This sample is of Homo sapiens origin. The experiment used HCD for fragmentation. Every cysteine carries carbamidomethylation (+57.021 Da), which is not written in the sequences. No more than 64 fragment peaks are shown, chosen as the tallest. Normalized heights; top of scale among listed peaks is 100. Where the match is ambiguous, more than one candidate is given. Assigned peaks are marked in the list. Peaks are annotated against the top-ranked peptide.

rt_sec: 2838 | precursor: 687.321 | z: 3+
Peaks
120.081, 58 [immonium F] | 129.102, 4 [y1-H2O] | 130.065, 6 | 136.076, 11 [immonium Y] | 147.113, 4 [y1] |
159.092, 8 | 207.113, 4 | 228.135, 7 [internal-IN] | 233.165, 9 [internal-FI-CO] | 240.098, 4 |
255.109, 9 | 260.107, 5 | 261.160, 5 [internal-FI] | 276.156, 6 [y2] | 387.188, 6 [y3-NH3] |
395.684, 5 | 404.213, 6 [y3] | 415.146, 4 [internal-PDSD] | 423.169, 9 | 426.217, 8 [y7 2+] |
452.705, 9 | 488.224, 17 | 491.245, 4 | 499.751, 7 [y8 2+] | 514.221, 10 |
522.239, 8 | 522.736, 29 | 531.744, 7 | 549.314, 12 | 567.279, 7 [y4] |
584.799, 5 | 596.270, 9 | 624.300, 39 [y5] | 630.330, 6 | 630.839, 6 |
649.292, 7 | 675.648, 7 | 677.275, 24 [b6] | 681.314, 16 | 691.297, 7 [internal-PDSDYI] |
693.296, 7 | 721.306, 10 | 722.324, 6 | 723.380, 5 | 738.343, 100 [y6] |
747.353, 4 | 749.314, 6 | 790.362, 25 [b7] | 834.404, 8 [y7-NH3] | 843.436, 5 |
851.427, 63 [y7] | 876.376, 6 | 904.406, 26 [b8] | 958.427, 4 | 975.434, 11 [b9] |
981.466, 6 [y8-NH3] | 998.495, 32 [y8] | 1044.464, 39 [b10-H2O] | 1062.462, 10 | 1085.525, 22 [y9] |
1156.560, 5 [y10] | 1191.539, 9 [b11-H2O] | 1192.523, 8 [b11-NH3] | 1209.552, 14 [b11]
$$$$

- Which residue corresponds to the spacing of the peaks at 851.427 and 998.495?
  A difference of 147.068 is observed; it matches phenylalanine (F), residue mass 147.068.

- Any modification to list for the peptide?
  No modifications to list.

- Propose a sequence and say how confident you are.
  VPDSDYINASFINGYQEK 0.90

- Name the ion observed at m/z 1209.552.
  What appears at m/z 1209.552 is b11, namely the first 11 residues (VPDSDYINASF), charge 1+.

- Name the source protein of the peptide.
  Receptor-type tyrosine-protein phosphatase alpha (PTPRA, P18433), residues 290 to 307.

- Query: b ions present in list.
  b6, b7, b8, b9 and b11.

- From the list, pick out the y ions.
  y1, y2, y3, y4, y5, y6, y7, y8, y9 and y10.